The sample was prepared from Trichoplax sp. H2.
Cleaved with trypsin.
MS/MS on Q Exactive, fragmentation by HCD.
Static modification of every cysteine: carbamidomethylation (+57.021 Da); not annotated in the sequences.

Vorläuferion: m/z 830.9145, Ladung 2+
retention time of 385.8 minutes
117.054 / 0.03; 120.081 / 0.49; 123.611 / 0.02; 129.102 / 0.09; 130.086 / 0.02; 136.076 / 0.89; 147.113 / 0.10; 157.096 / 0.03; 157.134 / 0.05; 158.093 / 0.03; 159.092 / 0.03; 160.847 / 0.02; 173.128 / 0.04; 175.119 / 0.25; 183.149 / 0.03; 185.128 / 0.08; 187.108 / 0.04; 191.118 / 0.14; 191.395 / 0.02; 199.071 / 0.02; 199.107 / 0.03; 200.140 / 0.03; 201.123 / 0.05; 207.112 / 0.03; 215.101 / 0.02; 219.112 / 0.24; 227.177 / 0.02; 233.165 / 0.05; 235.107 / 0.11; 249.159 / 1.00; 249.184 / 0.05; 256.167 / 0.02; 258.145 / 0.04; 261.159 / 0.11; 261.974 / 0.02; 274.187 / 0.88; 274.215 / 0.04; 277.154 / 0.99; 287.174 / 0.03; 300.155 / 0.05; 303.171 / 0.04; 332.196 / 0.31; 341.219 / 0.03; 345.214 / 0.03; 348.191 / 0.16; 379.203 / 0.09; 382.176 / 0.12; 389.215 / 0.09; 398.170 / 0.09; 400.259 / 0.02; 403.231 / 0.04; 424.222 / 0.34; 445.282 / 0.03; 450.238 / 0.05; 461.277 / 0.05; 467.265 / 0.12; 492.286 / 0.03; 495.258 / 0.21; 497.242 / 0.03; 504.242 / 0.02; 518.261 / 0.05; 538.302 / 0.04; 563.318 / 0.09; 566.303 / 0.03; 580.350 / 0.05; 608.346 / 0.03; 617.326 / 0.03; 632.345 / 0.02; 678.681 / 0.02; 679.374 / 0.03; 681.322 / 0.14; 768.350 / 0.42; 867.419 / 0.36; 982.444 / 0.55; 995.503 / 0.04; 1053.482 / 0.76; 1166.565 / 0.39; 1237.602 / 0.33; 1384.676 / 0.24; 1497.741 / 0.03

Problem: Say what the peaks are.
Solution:
y1: 175.119
y2: 274.187
y3: 389.215
y4: 518.261
y5: 681.322
y6: 768.350
y7: 867.419
y8: 982.444
y9: 1053.482
y10: 1166.565
y11: 1237.602
y12: 1384.676
b2: 277.154
b3: 424.222
b4: 495.258
b5: 608.346
b6: 679.374
y1-NH3: 158.093
a2: 249.159
a4: 467.265
a5: 580.350
internal AL-CO: 157.134
internal AL: 185.128
internal VS: 187.108
internal FA-CO: 191.118
internal DV: 215.101
internal FA: 219.112
internal LF-CO: 233.165
internal ALA: 256.167
internal LF: 261.159
internal LAD: 300.155
internal LFA: 332.196
internal FALA: 403.231
internal LFAL: 445.282
imm. F: 120.081
imm. Y: 136.076

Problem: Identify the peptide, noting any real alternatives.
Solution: YLFALADVSYEDVR
Assignment confidence: high, 99%
Close rivals: -

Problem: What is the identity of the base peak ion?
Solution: The identity of the m/z 249.159 peak is a2: the first 2 residues (YL), charge 1+, minus CO.

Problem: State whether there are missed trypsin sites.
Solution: Count: 0.